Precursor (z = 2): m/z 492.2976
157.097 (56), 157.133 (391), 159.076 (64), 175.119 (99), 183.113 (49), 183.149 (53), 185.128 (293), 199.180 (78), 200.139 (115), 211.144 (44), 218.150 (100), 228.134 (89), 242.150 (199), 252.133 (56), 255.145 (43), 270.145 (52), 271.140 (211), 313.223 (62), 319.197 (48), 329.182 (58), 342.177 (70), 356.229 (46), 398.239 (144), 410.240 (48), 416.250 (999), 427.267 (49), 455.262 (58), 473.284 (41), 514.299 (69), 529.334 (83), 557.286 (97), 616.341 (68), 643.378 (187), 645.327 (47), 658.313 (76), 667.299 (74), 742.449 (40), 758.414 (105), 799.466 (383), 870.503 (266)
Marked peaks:
416.250: y4
157.133: a2
799.466: y8
185.128: b2
870.503: y9
271.140: int. GVN
242.150: b3
643.378: y6
398.239: y4-H2O
200.139: y2-H2O
218.150: y2
228.134: int. NI
529.334: y5
342.177: int. AGVN
455.262: b5
252.133: int. PTA-H2O
157.097: int. GV
183.149: int. IP-CO
270.145: int. PTA
427.267: a5
319.197: y3
211.144: int. IP
742.449: y7
Match: IAGVNIPTAK
ID confidence: 99%
Modified residues: none | Formula: C44H78N12O13 | Calculated mass: 982.5811 Da | Error: -0.5 ppm | Cleavages seen: 8 of 9 | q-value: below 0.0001 | Taxon: Ruegeria pomeroyi

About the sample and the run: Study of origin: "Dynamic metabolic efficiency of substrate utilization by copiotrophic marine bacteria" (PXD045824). Species in the dataset: Alteromonas macleodii and Ruegeria pomeroyi DSS-3. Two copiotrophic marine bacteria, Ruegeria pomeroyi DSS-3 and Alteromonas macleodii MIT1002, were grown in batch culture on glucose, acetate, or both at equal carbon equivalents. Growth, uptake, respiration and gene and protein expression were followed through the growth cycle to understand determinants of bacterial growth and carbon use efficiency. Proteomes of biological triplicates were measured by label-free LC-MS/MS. Conditions of this sample: strain: DSS-3; material: cells; medium: acetate. Proteins were proteolysed with trypsin. Note that the instrument was Orbitrap Fusion.